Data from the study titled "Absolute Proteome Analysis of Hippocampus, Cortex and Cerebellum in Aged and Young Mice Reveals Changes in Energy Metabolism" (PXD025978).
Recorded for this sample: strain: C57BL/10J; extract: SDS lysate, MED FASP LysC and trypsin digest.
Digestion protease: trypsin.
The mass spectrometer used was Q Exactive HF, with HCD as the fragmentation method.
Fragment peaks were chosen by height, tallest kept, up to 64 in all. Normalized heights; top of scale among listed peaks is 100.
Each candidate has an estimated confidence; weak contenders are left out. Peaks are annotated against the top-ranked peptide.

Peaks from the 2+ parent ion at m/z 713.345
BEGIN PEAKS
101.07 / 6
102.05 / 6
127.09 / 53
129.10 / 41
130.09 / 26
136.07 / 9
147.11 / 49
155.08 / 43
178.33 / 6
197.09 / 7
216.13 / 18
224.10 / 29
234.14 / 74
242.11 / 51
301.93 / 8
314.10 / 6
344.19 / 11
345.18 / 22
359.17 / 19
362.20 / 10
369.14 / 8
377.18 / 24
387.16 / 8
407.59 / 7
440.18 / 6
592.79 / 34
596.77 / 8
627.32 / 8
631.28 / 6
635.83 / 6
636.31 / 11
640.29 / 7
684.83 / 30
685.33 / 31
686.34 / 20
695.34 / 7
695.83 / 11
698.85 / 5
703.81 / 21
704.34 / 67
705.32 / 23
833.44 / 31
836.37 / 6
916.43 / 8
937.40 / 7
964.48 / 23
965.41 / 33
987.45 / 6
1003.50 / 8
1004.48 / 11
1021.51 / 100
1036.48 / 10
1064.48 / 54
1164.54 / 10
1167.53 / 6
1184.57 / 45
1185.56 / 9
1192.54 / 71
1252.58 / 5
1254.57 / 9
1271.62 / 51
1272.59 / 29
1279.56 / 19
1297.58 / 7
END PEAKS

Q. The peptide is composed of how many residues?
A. The peptide is 13 residues long.

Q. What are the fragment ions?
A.
Q immonium 101.07
E immonium 102.05
a_2 127.09
y_1-H2O 129.10
y_1-NH3 130.09
Y immonium 136.07
y_1 147.11
b_2 155.08
y_2-H2O 216.13
b_3-H2O 224.10
y_2 234.14
b_3 242.11
y_3-H2O 344.19
y_3-NH3 345.18
y_3 362.20
b_4-H2O 387.16
y_10 2+ 592.79
b_11 2+ 596.77
b_12-H2O 2+ 631.28
y_11 2+ 636.31
b_12 2+ 640.29
y_12 2+ 684.83
y_12 2+ iso1 685.33
p-H2O 2+ 704.34
y_7 833.44
b_8 836.37
y_8 964.48
b_9 965.41
y_9-H2O 1003.50
y_9-NH3 1004.48
y_9 1021.51
b_10 1064.48
a_11 1164.54
y_10-NH3 1167.53
y_10 1184.57
b_11 1192.54
y_11-NH3 1254.57
y_11 1271.62
b_12 1279.56

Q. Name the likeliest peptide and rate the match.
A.
- GPSYGMSREVQSK (prob. 99%)

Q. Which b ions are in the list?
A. b2, b3, b8, b9, b10, b11 and b12.